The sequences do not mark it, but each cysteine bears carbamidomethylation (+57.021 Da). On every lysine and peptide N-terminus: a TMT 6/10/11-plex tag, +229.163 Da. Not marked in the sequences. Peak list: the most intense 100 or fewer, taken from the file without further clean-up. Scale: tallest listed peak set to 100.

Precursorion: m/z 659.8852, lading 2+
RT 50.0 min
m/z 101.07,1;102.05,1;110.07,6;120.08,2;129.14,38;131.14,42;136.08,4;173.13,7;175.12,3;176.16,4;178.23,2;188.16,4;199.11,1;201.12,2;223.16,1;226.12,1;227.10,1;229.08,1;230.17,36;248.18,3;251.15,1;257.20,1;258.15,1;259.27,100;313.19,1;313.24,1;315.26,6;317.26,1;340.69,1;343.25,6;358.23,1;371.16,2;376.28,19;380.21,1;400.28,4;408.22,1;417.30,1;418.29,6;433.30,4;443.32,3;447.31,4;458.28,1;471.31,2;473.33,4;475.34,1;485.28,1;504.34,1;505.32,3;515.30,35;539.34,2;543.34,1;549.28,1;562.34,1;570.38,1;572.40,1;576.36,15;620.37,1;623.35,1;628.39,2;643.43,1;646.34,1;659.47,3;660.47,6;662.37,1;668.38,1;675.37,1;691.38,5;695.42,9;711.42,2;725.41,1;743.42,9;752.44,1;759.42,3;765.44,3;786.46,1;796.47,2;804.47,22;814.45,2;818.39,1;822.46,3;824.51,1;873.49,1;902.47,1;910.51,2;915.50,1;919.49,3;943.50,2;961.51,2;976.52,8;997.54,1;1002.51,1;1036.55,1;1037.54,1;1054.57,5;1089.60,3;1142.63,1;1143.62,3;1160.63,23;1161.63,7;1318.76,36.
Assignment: LGN[+0.9840]LDAEK
Reliability: near certain, 99%
Competing matches: none in contention
Mods: deamidation on N3
Molecular formula: C52[13C]8H101N11[15N]2O19
Calculated mass: 1317.7546 Da
Explained intensity: 51%
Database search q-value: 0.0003
Protein: Fumarate hydratase class II (fumC, P07343)
Protein positions: 61-68
Protein's organism: Bacillus subtilis
Order taken from the database: none
Annotated peaks: 376.28 y1, 505.32 y2, 576.36 y3, 691.38 y4, 804.47 y5, 919.49 y6, 976.52 y7, 343.25 b1, 400.28 b2, 515.30 b3, 628.39 b4, 743.42 b5, 814.45 b6, 943.50 b7, 786.46 y5-H2O, 902.47 y6-NH3, 725.41 b5-H2O, 315.26 a1, 915.50 a7, 1318.76 precursor, 102.05 immonium E, 230.17 whole tag, 129.14 tag reporter, 131.14 tag reporter

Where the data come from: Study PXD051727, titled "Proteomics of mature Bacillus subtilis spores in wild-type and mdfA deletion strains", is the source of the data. The sample material stems from Bacillus subtilis PY79. Sample details: strain: PY79; material: mature spores; extract: high pH reversed-phase peptide fraction; fraction: 2. Digested with trypsin. Data were collected on Orbitrap Fusion.